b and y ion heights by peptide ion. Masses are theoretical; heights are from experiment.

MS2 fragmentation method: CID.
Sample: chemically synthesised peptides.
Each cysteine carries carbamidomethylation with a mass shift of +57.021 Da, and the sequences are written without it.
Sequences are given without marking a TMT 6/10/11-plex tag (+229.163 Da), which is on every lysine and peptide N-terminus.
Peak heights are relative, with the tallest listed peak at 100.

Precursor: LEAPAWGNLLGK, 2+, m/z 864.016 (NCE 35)
343.2543	24 "b1"
376.2757	16 "y1"
433.2972	40 "y2"
472.2969	100 "b2"
508.8082	3 "y7^2"
543.3340	99 "b3"
544.3267	5 "y8^2"
546.3813	33 "y3"
592.8531	9 "y9^2"
640.3867	10 "b4"
659.4653	11 "y4"
692.8929	4 "y11^2"
711.4238	25 "b5"
773.5082	16 "y5"
830.5297	66 "y6"

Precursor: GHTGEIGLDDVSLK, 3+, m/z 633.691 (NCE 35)
356.1848	5 "b5^2"
376.2757	43 "y1"
412.7268	6 "b6^2"
424.2506	2 "b2"
441.2375	25 "b7^2"
489.3598	44 "y2"
497.7796	10 "b8^2"
525.2983	1 "b3"
538.3135	2 "y8^2"
555.2931	19 "b9^2"
576.3918	80 "y3"
582.3197	2 "b4"
594.8555	3 "y9^2"
612.8065	66 "b10^2"
662.3408	100 "b11^2"
675.4603	13 "y4"
687.8875	4 "y11^2"
705.8568	62 "b12^2"
711.3623	6 "b5"
738.4114	1 "y12^2"
762.3988	20 "b13^2"
790.4872	11 "y5"
824.4464	7 "b6"
881.4678	3 "b7"
905.5141	12 "y6"
994.5519	2 "b8"
1018.5982	2 "y7"
1075.6196	4 "y8"

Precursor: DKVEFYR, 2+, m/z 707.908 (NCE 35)
338.1823	3 "y2"
345.1971	9 "b1"
465.7867	5 "b4^2"
485.2507	27 "y3"
535.8134	100 "y6^2"
539.3209	7 "b5^2"
614.2933	3 "y4"
620.8525	18 "b6^2"
713.3617	2 "y5"
801.5234	3 "b3"
930.5660	25 "b4"
1070.6196	12 "y6"
1077.6345	4 "b5"
1240.6978	13 "b6"

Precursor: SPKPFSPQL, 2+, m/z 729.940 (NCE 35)
317.2022	13 "b1"
357.2133	15 "y3"
444.2453	4 "y4"
508.3207	15 "b5^2"
551.8367	51 "b6^2"
571.8422	6 "y8^2"
591.3137	2 "y5"
600.3631	5 "b7^2"
664.3923	100 "b8^2"
688.3665	13 "y6"
771.5129	23 "b3"
1015.6341	9 "b5"
1045.6244	1 "y7"
1102.6661	22 "b6"
1142.6771	27 "y8"

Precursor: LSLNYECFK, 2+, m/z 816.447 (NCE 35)
343.2543	20 "b1"
376.2757	20 "y1"
430.2863	20 "b2"
523.3442	14 "y2"
543.3704	11 "b3"
601.8075	1 "y7^2"
657.4133	100 "b4"
683.3748	41 "y3"
820.4766	1 "b5"
949.5192	28 "b6"
975.4807	23 "y5"
1089.5237	33 "y6"
1109.5498	13 "b7"
1202.6077	19 "y7"
1256.6183	11 "b8"
1289.6398	57 "y8"

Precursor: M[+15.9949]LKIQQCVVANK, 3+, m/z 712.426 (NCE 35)
376.2757	16 "y1"
377.2056	7 "b1"
424.2774	3 "b3^2"
480.8195	11 "b4^2"
490.3187	39 "y2"
524.2946	3 "y7^2"
544.8488	28 "b5^2"
561.3558	82 "y3"
608.8781	31 "b6^2"
660.4242	100 "y4"
688.8934	51 "b7^2"
738.4276	45 "b8^2"
759.4926	27 "y5"
787.9618	88 "b9^2"
823.4803	43 "b10^2"
847.5475	2 "b3"
880.0369	10 "y11^2"
880.5018	33 "b11^2"
919.5233	24 "y6"
960.6317	7 "b4"
1047.5818	17 "y7"
1088.6902	2 "b5"
1175.6404	7 "y8"
1288.7245	2 "y9"

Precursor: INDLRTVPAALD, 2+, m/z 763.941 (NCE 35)
343.2543	6 "b1"
421.7402	3 "y8^2"
457.2972	6 "b2"
471.7821	4 "b6^2"
486.2558	9 "y5"
521.3163	3 "b7^2"
569.8427	4 "b8^2"
572.3242	100 "b3"
585.3243	1 "y6"
605.3613	11 "b9^2"
640.8798	39 "b10^2"
685.4082	3 "b4"
686.3719	1 "y7"
697.4219	53 "b11^2"
841.5093	3 "b5"
842.4730	3 "y8"
942.5570	2 "b6"
955.5571	84 "y9"
1041.6254	13 "b7"
1070.5841	2 "y10"
1184.6270	7 "y11"
1209.7153	2 "b9"
1280.7524	5 "b10"

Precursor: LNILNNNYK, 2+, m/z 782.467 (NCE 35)
343.2543	39 "b1"
376.2757	35 "y1"
457.2972	89 "b2"
539.3391	33 "y2"
570.3813	73 "b3"
653.3820	28 "y3"
683.4653	62 "b4"
767.4249	36 "y4"
797.5082	29 "b5"
881.4678	95 "y5"
911.5512	23 "b6"
994.5519	100 "y6"
1025.5941	26 "b7"
1107.6360	28 "y7"
1188.6575	25 "b8"
1221.6790	64 "y8"

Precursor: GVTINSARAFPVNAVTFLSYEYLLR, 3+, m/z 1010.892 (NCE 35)
287.1917	2 "b1"
386.2601	13 "b2"
401.2871	4 "y3"
428.7318	7 "y6^2"
472.2478	2 "y7^2"
487.3078	20 "b3"
514.8062	22 "b8^2"
528.7899	4 "y8^2"
550.3247	13 "b9^2"
564.3504	35 "y4"
600.3918	15 "b4"
602.3240	7 "y9^2"
623.8589	30 "b10^2"
652.8479	7 "y10^2"
672.3853	15 "b11^2"
693.3930	9 "y5"
702.3821	15 "y11^2"
714.4348	13 "b5"
721.9195	13 "b12^2"
737.9006	2 "y12^2"
778.9410	80 "b13^2"
794.9221	7 "y13^2"
801.4668	33 "b6"
814.4595	100 "b14^2"
844.4564	11 "y14^2"
856.4564	30 "y6"
863.9937	96 "b15^2"
872.5039	20 "b7"
892.9827	9 "y15^2"
914.5176	63 "b16^2"
943.4883	50 "y7"
966.5169	24 "y16^2"
988.0518	28 "b17^2"
1028.6050	7 "b8"
1044.5938	48 "b18^2"
1056.5724	35 "y8"
1080.0861	26 "y18^2"
1088.1099	35 "b19^2"
1099.6421	2 "b9"
1115.6046	7 "y19^2"
1159.1206	17 "y20^2"
1169.6415	7 "b20^2"
1203.6409	46 "y9"
1216.1421	33 "y21^2"
1234.1627	83 "b21^2"
1246.7106	20 "b10"
1272.6841	30 "y22^2"
1304.6885	63 "y10"
1315.6945	26 "b22^2"
1323.2079	91 "y23^2"
1343.7633	7 "b11"
1372.2365	11 "b23^2"
1372.7422	50 "y24^2"
1403.7570	33 "y11"
1428.7786	57 "b24^2"
1442.8317	9 "b12"
1474.7941	20 "y12"
1556.8746	2 "b13"
1588.8369	13 "y13"
1627.9117	7 "b14"
1687.9054	4 "y14"
1726.9802	7 "b15"
1784.9581	20 "y15"
1828.0278	2 "b16"
1932.0266	7 "y16"

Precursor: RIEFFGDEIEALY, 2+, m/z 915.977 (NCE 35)
499.3554	1 "b2"
547.7952	15 "b7^2"
612.3165	8 "b8^2"
628.3979	3 "b3"
668.8586	11 "b9^2"
733.3799	57 "b10^2"
768.8984	100 "b11^2"
775.4664	2 "b4"
825.4404	46 "b12^2"
1094.5833	9 "b7"
1223.6259	3 "b8"
1336.7098	3 "b9"
1465.7524	3 "b10"
1536.7896	4 "b11"